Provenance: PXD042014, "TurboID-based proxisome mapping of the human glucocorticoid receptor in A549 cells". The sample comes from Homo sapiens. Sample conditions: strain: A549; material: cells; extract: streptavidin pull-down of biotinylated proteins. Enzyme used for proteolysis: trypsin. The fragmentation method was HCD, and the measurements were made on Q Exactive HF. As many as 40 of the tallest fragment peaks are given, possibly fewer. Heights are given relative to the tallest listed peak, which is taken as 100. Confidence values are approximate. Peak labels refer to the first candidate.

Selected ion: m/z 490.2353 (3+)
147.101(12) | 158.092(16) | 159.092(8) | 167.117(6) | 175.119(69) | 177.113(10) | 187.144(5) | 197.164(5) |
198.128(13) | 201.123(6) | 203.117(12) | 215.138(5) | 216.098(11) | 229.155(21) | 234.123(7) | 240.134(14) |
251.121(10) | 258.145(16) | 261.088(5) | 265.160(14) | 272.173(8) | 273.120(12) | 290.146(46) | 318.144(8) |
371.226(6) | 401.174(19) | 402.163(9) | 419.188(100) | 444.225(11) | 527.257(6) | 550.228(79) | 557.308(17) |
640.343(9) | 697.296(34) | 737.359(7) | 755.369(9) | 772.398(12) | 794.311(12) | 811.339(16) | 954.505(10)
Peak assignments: 158.092 = y1-NH3+ | 159.092 = immonium W | 175.119 = y1+ | 187.144 = LT-CO internal | 215.138 = LT internal | 216.098 = TN internal | 240.134 = b2-H2O+ | 258.145 = b2+ | 261.088 = ME internal | 273.120 = y2-NH3+ | 290.146 = y2+ | 401.174 = y3-H2O+ | 402.163 = y3-NH3+ | 419.188 = y3+ | 444.225 = b3+ | 550.228 = y4+ | 557.308 = b4+ | 640.343 = b5-H2O+ | 697.296 = y5+ | 755.369 = b6-NH3+ | 772.398 = b6+ | 794.311 = y6-NH3+ | 811.339 = y6+
Plausible peptides:
#1 KEWLTNFMEDR (0.99)
Theoretical neutral mass: 1467.6816 Da | Share of listed intensity explained: 77% | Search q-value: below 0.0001 | Measured neutral mass: 1467.684 Da | Order taken from the database: K1-E2